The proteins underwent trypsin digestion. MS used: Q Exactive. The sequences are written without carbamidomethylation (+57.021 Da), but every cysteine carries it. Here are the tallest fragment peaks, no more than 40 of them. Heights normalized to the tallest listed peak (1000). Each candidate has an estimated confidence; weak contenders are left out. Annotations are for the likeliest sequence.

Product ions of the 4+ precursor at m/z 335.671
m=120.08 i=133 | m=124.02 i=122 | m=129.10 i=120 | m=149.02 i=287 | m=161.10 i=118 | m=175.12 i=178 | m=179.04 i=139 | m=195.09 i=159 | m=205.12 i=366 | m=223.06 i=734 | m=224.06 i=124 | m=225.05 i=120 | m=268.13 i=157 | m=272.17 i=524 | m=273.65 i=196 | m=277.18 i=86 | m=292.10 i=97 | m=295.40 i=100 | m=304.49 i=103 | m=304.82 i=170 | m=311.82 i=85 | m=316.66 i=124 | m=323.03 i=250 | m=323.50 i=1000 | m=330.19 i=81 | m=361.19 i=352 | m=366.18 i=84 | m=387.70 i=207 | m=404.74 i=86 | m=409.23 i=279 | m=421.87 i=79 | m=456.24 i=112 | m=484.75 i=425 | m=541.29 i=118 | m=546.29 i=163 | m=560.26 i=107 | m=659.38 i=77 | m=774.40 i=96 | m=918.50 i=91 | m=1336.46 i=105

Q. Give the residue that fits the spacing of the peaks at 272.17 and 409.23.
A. The difference is 137.06, which corresponds to histidine (H), residue mass 137.06.

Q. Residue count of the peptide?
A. It contains 12 residues.

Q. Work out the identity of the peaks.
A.
ion	m/z
y1	175.12
internal GH	195.09
y3(2+)	205.12
y2	272.17
y4(2+)	273.65
y7(3+)	304.49
y8(3+)	323.50
y5(2+)	330.19
y9(3+)	361.19
internal HDI	366.18
y6(2+)	387.70
y3	409.23
y7(2+)	456.24
y8(2+)	484.75
y9(2+)	541.29
y4	546.29
y5	659.38
y6	774.40

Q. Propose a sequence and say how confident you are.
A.
1) NGSLGHDIHHPR (firm)

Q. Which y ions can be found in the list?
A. y1, y2, y3, y4, y5, y6, y7, y8 and y9.